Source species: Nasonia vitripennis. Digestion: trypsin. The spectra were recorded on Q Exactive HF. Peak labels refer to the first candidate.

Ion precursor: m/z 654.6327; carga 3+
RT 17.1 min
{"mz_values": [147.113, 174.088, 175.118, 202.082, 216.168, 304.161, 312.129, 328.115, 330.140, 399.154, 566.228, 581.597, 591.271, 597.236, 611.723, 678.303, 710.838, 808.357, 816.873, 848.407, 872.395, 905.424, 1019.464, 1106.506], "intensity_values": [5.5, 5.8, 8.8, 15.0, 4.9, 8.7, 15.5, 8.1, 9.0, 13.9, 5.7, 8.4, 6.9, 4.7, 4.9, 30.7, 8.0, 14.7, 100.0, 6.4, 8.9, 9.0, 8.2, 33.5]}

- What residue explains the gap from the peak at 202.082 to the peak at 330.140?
  The two peaks differ by 128.058; this matches glutamine (Q), residue mass 128.059.

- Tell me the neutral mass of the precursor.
  Take the m/z, subtract 1.00728, multiply what remains by 3, and you get 1960.876 Da.

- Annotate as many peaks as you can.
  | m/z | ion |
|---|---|
| 175.118 | y1 +R |
| 304.161 | y2 +E |
| 591.271 | y5 +SAE |
| 678.303 | y6 +S |
| 848.407 | y8 +GL |
| 905.424 | y9 +G |
| 1019.464 | y10 +N |
| 1106.506 | y11 +S |
| 710.838 | y14(2+) +DAK |
| 816.873 | y16(2+) +PD |
| 202.082 | b2 +NS |
| 330.140 | b3 +Q |
| 808.357 | y16-NH3(2+) |
| 872.395 | y17-NH3(2+) |
| 312.129 | b3-H2O |
| 174.088 | a2 |
| 328.115 | int. PDD |

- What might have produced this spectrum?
  NSQPDDAKSNGGLSSAEER
Confidence in the match: firm, 99%

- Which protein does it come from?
  Groucho/TLE N-terminal Q-rich domain-containing protein (A0A7M7G2N1), residues 219 to 237.

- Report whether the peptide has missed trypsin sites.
  Missed sites: 1, after K8.